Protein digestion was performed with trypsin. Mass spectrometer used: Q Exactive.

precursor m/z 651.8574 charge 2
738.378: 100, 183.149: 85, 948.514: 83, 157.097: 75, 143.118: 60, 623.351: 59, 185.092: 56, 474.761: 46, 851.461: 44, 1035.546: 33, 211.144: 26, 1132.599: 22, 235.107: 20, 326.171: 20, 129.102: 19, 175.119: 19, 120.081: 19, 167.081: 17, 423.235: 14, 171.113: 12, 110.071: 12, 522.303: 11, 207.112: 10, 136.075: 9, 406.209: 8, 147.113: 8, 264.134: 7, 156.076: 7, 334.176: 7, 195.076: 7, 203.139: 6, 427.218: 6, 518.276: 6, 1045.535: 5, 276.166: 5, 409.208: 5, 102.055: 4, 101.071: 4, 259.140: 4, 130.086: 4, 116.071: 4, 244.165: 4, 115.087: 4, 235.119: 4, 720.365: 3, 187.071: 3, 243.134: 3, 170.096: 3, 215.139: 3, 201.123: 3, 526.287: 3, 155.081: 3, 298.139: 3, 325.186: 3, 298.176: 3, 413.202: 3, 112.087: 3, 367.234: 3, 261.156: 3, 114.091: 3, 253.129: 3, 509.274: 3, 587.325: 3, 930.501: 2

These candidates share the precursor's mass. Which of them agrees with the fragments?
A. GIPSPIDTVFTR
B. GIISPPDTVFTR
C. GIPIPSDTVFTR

Chosen: A (GIPSPIDTVFTR). Tally of matched b and y ions: 13 for A, 8 for B and 11 for C.

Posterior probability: 99%
Fragment matches:
- y6, 738.378
- internal IP-CO, 183.149
- y8, 948.514
- internal PS-CO, 157.097
- a2, 143.118
- y5, 623.351
- internal PS, 185.092
- y8²⁺, 474.761
- y7, 851.461
- y9, 1035.546
- internal IP, 211.144
- y10, 1132.599
- internal PID, 326.171
- y1, 175.119
- imm(F), 120.081
- internal PS-H2O, 167.081
- y3, 423.235
- b2, 171.113
- y4, 522.303
- y3-NH3, 406.209
- internal PIDT, 427.218
- y9²⁺, 518.276
- y2, 276.166
- y2-NH3, 259.140
- y6-H2O, 720.365
- internal TV, 201.123
- internal PIDTV, 526.287
- internal IPS, 298.176
- internal SPID, 413.202
- imm(R-NH3), 112.087
- y9-H2O²⁺, 509.274
- y8-H2O, 930.501